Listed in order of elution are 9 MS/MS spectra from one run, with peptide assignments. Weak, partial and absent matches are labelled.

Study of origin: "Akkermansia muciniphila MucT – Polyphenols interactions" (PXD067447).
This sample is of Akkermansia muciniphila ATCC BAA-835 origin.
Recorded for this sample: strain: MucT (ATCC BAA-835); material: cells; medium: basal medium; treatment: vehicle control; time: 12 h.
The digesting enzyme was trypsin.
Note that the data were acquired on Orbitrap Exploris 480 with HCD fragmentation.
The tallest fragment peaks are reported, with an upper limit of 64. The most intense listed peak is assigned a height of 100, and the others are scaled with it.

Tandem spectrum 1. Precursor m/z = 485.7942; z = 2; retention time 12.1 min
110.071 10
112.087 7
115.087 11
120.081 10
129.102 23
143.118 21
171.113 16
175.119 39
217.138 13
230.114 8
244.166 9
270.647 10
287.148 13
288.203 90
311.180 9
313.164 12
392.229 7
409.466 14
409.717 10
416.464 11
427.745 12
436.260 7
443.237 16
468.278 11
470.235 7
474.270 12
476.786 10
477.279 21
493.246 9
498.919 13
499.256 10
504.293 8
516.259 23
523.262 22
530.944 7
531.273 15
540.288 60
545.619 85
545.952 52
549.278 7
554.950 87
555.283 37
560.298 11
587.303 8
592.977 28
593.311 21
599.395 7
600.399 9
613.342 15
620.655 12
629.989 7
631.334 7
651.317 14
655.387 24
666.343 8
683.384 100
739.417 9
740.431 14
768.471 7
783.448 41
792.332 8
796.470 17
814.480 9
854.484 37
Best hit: VAGIRGEIR [75%]
Observed mass: 969.574 Da
Peak identities: 112.09: Imm-R-NH3, 143.12: a2+, 171.11: b2+, 175.12: y1+, 288.20: y2+, 392.23: y7-NH3++, 427.75: y8-NH3++, 436.26: y8++, 474.27: y4+, 476.79: precursor-H2O++, 477.28: precursor-NH3++, 613.34: y5-NH3+, 655.39: a7+, 683.38: b7+, 768.47: a8+, 783.45: y7-NH3+, 796.47: b8+, 854.48: y8-NH3+

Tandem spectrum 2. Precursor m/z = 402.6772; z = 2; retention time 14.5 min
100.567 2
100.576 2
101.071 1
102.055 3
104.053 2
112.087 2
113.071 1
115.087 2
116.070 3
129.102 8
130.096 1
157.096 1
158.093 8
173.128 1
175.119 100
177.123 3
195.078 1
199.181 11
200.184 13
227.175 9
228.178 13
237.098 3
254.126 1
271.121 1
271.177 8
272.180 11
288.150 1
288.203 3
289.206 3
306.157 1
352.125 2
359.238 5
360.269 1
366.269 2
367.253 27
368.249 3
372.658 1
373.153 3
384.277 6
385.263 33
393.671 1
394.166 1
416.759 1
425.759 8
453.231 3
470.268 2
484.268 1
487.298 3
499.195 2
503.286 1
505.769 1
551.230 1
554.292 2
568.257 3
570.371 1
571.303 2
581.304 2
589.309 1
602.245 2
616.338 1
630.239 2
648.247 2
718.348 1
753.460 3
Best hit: none found
Observed mass: 803.340 Da

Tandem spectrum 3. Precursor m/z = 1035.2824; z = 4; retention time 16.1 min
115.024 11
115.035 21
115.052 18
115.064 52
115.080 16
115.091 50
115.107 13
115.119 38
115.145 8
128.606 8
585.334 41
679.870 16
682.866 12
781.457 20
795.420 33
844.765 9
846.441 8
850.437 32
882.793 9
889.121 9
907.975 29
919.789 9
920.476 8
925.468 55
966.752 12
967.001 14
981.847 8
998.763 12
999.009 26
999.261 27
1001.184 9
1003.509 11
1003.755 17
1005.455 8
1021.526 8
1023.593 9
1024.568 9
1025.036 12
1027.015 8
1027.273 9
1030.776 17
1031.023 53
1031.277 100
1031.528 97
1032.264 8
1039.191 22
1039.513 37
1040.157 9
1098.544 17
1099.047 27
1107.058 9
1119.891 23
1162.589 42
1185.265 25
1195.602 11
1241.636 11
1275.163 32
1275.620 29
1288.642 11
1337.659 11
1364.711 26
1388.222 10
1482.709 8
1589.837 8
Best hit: NARLPSSPEKDRLPETSGMEKPQPQPEDNKPVPAAAQK [90%]
Modifications: none
Mass error: +2.2 ppm
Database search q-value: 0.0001
Observed mass: 4137.100 Da
Peak identities: 585.33: y6+, 682.87: y13++, 781.46: y8+, 795.42: y15++, 850.44: b23+++, 882.79: b24+++, 907.98: y17++, 925.47: b25+++, 981.85: y27+++, 1023.59: y10+, 1030.78: precursor-H2O++++, 1031.02: precursor-NH3++++, 1031.28: precursor-NH3++++ M+1, 1031.53: precursor-NH3++++ M+2, 1039.19: b28+++, 1098.54: b20++, 1099.05: b20++ M+1, 1119.89: b30+++, 1162.59: b21++, 1185.27: b32+++, 1195.60: b11+, 1275.16: b23++, 1288.64: b36+++, 1337.66: y25++, 1364.71: y13+, 1589.84: y15+

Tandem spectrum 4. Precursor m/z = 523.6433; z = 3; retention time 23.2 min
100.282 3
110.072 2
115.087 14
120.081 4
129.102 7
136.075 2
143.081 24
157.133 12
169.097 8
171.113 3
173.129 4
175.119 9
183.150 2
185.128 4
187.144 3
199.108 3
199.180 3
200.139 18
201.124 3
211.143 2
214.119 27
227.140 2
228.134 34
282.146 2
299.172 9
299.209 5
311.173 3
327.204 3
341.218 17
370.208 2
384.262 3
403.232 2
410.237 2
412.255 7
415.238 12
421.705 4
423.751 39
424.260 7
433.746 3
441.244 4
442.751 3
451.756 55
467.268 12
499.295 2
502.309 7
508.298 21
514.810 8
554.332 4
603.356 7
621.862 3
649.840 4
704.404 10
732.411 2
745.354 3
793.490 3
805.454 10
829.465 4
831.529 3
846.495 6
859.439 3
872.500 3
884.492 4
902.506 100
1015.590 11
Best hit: unknown
Observed mass: 1567.908 Da

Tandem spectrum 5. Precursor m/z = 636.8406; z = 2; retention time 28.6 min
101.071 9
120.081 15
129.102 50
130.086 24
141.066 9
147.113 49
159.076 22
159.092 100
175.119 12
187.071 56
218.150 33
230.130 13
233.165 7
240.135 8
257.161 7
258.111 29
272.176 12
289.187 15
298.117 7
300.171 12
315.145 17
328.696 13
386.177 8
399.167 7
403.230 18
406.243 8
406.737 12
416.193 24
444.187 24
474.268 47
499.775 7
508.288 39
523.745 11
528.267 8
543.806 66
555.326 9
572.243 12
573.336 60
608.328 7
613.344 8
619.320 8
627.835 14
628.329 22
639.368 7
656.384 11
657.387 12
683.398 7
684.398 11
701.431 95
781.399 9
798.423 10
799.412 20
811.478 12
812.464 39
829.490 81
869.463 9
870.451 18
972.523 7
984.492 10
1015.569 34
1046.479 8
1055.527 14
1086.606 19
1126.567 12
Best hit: unknown
Observed mass: 1271.667 Da

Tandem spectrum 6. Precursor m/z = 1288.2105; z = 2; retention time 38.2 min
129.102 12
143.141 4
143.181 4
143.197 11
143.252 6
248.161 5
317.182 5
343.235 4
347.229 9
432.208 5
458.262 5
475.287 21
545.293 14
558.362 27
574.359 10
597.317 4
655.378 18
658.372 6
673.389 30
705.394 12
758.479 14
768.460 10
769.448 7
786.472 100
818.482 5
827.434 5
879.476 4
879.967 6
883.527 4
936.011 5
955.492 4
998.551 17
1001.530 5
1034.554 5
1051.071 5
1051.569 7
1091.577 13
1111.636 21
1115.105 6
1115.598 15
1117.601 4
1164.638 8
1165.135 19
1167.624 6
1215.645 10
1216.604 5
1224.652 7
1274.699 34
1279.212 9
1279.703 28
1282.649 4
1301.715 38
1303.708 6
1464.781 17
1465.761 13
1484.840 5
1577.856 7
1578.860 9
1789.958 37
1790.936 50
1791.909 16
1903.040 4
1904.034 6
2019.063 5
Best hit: KITSKDIPDIYPIGSEIMVQVTK [99%]
Modifications: none
Mass error: +3.3 ppm
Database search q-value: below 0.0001
Observed mass: 2574.406 Da
Peak identities: 129.10: y1-H2O+, 248.16: y2+, 317.18: TSK internal, 343.24: b3+, 347.23: y3+, 432.21: TSKD internal, 458.26: y4-NH3+, 475.29: y4+, 558.36: b5+, 574.36: y5+, 655.38: b6-H2O+, 673.39: b6+, 705.39: y6+, 758.48: a7+, 768.46: b7-H2O+, 769.45: b7-NH3+, 786.47: b7+, 818.48: y7+, 879.48: b16++, 883.53: b8+, 936.01: b17++, 998.55: b9+, 1001.53: b18++, 1034.55: y9+, 1051.07: b19++, 1051.57: b19++ M+1, 1091.58: y10+, 1111.64: b10+, 1115.11: b20++, 1115.60: b20++ M+1, 1164.64: b21++, 1165.14: b21++ M+1, 1167.62: y21++, 1215.65: y22-NH3++, 1274.70: b11+, 1279.21: precursor-H2O++, 1279.70: precursor-NH3++, 1301.72: y12+, 1464.78: y13+, 1484.84: b13+, 1577.86: y14+, 1578.86: y14+ M+1, 1789.96: y16+, 1903.04: y17+, 1904.03: y17+ M+1

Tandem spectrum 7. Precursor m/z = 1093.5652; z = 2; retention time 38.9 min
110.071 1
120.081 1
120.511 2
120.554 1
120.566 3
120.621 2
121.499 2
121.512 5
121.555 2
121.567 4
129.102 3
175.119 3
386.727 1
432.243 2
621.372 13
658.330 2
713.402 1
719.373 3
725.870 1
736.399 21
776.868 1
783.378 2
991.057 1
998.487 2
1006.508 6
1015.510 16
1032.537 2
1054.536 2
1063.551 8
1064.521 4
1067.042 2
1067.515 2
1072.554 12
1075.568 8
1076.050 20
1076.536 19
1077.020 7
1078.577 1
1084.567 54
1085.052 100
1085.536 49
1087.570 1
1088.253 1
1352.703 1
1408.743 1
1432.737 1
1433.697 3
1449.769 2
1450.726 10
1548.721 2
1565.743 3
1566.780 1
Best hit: QFRPEFLNRFDDISVFR [90%]
Modifications: none
Mass error: +4.1 ppm
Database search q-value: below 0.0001
Observed mass: 2185.116 Da
Peak identities: 120.08: Imm-F, 175.12: y1+, 621.37: y5+, 658.33: b5+, 719.37: y6-NH3+, 725.87: b11++, 736.40: y6+, 783.38: b12++, 998.49: y8+, 1006.51: b16++, 1015.51: b8-NH3+, 1032.54: b8+, 1084.57: precursor-H2O++, 1085.05: precursor-NH3++, 1433.70: b11-NH3+, 1450.73: b11+, 1548.72: b12-NH3+, 1565.74: b12+

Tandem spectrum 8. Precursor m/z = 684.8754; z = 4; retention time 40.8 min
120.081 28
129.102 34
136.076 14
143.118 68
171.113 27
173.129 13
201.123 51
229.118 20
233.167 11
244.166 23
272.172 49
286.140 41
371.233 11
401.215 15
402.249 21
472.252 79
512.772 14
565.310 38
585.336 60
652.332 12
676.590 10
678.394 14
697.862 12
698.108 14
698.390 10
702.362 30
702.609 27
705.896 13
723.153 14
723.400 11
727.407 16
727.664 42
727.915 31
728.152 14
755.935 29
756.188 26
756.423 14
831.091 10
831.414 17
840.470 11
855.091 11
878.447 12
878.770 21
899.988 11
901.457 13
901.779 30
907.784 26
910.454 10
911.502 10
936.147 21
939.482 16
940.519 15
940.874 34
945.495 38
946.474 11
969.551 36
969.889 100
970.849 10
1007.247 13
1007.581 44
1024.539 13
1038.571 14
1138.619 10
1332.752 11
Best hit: LFGTEIPNEKRIEASLPYIYGIGR [90%]
Modifications: none
Mass error: +2.9 ppm
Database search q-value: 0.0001
Observed mass: 2735.472 Da
Peak identities: 120.08: Imm-F, 136.08: Imm-Y, 233.17: a2+, 401.22: b4-H2O+, 402.25: y4+, 565.31: y5+, 678.39: y6+, 899.99: b16++, 1038.57: y18++, 1138.62: y10+

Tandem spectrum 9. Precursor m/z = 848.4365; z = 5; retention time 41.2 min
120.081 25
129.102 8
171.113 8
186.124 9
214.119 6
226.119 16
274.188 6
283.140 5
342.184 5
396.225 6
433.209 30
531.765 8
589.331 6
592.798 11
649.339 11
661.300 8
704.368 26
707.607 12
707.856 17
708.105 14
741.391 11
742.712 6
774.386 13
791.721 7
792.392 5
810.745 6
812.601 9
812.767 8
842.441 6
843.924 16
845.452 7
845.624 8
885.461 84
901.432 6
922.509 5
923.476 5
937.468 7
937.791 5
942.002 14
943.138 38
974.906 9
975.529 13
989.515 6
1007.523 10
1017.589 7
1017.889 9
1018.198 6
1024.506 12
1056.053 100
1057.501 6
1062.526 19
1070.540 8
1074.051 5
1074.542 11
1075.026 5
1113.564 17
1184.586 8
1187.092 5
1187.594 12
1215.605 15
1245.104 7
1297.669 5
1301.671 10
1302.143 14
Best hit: none found
Observed mass: 4237.146 Da
A peptide near this m/z would explain some peaks: IGFDPMLPGFRHLPFNDLETAR/3 at m/z 848.44, with 171.11: b2+, 433.21: b4+, 589.33: y5+, 661.30: b6+, 774.39: b7+, 1062.53: y9+